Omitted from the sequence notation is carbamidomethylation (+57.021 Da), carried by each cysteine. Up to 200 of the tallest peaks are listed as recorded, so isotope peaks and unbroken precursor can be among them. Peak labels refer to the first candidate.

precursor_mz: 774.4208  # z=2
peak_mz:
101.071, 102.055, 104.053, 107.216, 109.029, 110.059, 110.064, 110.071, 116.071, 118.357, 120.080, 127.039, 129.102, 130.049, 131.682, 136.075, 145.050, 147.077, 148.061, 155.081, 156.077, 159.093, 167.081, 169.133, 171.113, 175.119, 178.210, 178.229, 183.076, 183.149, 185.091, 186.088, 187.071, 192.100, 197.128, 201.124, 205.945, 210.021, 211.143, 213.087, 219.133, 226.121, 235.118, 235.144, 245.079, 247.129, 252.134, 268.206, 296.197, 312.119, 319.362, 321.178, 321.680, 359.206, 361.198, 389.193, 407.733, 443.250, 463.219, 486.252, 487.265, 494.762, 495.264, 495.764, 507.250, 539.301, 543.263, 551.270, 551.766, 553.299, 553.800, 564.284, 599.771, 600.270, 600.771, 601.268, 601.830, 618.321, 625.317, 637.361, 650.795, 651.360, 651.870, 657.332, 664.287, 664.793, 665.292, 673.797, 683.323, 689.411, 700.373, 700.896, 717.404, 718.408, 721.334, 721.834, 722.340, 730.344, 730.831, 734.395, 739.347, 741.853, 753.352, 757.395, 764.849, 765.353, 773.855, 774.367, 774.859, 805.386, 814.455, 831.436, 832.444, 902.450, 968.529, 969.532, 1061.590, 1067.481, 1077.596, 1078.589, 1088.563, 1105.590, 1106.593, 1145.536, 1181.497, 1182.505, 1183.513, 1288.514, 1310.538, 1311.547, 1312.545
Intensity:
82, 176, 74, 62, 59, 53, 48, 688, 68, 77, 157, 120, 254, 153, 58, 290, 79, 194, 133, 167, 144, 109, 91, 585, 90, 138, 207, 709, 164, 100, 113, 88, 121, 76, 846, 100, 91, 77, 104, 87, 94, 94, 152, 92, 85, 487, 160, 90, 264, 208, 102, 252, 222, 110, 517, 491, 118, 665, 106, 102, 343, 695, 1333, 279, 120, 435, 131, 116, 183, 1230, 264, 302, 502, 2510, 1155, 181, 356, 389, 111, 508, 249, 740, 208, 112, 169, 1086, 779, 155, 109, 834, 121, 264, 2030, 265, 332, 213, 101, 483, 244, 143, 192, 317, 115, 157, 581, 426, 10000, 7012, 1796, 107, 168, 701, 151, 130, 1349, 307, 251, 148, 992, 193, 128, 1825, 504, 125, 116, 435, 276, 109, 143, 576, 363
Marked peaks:
148.061 → y1+ +E
247.129 → y2+ +V
443.250 → y4+ +PV
831.436 → y8+
717.404 → b7+
359.206 → b7++
814.455 → b8+ +P
407.733 → b8++
968.529 → b10+ +PG
1105.590 → b11+ +H
553.299 → b11++
601.830 → b12++ +P
651.360 → b13++ +V
700.896 → b14++ +V
130.049 → y1-H2O+
700.373 → b7-NH3+
1088.563 → b11-NH3+
689.411 → a7+
1077.596 → a11+
252.134 → int. PPG
296.197 → int. VVP
389.193 → int. PPGH
102.055 → imm E
110.071 → imm H
120.080 → imm F
553.800 → b11++ isotope
718.408 → b7+ isotope
832.444 → y8+ isotope
969.532 → b10+ isotope
1106.593 → b11+ isotope
ID: RGSAFVVPPGHPVVE 0.99
Explained intensity: 26%
Bonds covered: 7 of 14
Source protein: Cupin type-1 domain-containing protein (LOC123446973, A0A8I6X8S0)
Residues: 515-529
Neutral mass: 1546.827 Da

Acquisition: The study's record names Hordeum vulgare subsp. vulgare and Komagataella phaffii. Protease digestion: not performed. Acquisition details: instrument Orbitrap Fusion Lumos, fragmentation HCD.